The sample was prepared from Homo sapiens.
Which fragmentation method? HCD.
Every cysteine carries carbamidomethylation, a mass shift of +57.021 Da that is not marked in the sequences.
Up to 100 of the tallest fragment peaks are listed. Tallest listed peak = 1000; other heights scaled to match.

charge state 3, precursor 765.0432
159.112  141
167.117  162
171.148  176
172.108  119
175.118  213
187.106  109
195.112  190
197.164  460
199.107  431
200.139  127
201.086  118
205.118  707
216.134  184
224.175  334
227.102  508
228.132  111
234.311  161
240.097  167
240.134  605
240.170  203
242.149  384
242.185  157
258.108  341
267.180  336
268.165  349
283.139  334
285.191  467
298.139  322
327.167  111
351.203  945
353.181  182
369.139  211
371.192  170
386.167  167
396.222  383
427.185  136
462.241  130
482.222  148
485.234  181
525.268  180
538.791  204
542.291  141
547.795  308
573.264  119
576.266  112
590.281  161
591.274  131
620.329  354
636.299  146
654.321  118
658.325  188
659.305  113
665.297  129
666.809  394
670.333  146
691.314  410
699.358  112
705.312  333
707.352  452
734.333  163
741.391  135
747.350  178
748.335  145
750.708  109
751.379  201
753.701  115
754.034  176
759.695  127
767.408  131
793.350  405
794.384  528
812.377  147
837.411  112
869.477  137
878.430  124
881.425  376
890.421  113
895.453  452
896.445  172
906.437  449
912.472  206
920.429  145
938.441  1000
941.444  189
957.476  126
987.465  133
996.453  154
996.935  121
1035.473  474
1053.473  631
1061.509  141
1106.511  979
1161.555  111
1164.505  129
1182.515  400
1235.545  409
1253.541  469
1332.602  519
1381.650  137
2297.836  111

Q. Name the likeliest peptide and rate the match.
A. (carb)-KLQEQLEKAEDGSSSKEGTSV (0.99)

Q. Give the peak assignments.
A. 938.441: y10; 205.118: y2; 1053.473: y11; 794.384: y8; 1035.473: y11-H2O; 1253.541: y13; 285.191: b2; 895.453: b7-NH3; 707.352: y7; 691.314: y14++; 1235.545: y13-H2O; 1182.515: y12; 242.149: internal-LQ; 396.222: b3-NH3; 881.425: y9; 620.329: y6; 268.165: b2-NH3; 258.108: internal-QE; 267.180: b2-H2O; 547.795: b9-NH3++; 912.472: b7; 216.134: internal-SK; 353.181: internal-LQE-H2O; 525.268: b4-NH3; 371.192: internal-LQE; 240.097: internal-QE-H2O; 386.167: internal-QEQ; 996.453: y19-NH3++; 812.377: y16++; 920.429: y10-H2O; 542.291: b4; 1061.509: y20++; 1381.650: y14; 1164.505: y12-H2O; 200.139: internal-KA; 957.476: b17-NH3++; 172.108: b1; 201.086: internal-AE; 837.411: b15++; 327.167: b5-NH3++; 187.106: y2-H2O

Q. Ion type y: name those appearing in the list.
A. y2, y6, y7, y8, y9, y10, y11, y12, y13, y14, y16 and y20.

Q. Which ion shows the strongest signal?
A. That's y10 at m/z 938.441, in other words the last 10 residues (GSSSKEGTSV), charge 1+.

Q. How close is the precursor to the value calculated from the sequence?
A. Compared with the calculated m/z (765.0433), the error amounts to -0.1 ppm.

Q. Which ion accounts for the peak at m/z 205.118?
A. m/z 205.118: y2, the last 2 residues (SV), charge 1+.